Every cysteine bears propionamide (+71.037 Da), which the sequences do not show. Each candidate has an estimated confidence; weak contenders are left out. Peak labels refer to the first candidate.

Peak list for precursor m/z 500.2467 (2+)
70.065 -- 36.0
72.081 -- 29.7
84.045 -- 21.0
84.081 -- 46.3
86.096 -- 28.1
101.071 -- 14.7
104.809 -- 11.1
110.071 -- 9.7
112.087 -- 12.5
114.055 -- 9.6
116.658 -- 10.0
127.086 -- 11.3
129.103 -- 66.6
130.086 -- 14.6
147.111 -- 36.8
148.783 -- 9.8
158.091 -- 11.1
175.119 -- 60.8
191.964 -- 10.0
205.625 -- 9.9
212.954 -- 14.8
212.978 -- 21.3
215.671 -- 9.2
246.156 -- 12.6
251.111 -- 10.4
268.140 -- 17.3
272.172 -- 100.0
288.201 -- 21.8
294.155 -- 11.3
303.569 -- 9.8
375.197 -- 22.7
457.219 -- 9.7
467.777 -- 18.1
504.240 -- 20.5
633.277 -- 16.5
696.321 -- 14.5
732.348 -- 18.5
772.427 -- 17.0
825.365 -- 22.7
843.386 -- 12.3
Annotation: 175.119 is y1, 72.081 is immonium V, 375.197 is y3, 825.365 is b7, 84.045 is a1, 504.240 is y4, 732.348 is y6, 268.140 is b2, 633.277 is y5, 101.071 is immonium Q, 696.321 is b6, 112.087 is immonium R-17, 158.091 is y1-17, 251.111 is b2-17
Proposed sequence: (-17.03)-QRVEEAER (confident, 99%)
Elemental formula: C40H66N14O16
Theoretical neutral mass: 998.4781 Da
Precursor mass error: +0.7 ppm
Matched intensity: 34%
Protein match: Plectin (PLEC, A0A3Q1MRS3)
Organism: Bos taurus

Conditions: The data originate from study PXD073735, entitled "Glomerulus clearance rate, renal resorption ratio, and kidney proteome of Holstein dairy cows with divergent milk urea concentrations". The sample originates from Bos taurus. Conditions of this sample: strain: German Holstein; material: kidney cortex and medulla; medium: total mixed ration, 15% crude protein. The sample was digested using trypsin. The experiment used Q Exactive HF as its mass spectrometer.